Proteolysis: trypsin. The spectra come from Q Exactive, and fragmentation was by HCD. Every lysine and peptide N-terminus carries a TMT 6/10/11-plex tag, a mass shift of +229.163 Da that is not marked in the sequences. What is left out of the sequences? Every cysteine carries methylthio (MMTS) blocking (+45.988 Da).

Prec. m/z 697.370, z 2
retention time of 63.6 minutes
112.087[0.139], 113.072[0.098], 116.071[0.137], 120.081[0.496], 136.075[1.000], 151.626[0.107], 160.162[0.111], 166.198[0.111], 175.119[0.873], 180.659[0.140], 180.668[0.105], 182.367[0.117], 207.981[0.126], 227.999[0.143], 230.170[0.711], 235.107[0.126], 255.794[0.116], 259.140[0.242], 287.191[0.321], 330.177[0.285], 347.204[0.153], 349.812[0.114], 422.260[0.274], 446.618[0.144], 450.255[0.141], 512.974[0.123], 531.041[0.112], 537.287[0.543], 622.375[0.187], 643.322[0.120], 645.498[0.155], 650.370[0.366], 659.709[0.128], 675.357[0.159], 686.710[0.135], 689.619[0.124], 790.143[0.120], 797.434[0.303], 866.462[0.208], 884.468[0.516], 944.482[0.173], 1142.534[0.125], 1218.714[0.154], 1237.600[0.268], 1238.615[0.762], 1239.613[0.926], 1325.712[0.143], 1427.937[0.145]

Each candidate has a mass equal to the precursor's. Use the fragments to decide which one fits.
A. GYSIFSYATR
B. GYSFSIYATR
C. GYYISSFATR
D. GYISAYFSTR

Best fit: A
b and y ions matched in the spectrum: 9 for A, 7 for B, 5 for C and 6 for D.

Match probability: 0.99
Annotated peaks: 112.087 -> imm(R-NH3), 120.081 -> imm(F), 136.075 -> imm(Y), 175.119 -> y1, 230.170 -> cleaved tag, 235.107 -> int FS, 259.140 -> y2-NH3, 287.191 -> b1, 330.177 -> y3-NH3, 347.204 -> y3, 422.260 -> a2, 450.255 -> b2, 537.287 -> b3, 622.375 -> a4, 650.370 -> b4, 797.434 -> b5, 866.462 -> b6-H2O, 884.468 -> b6, 944.482 -> y8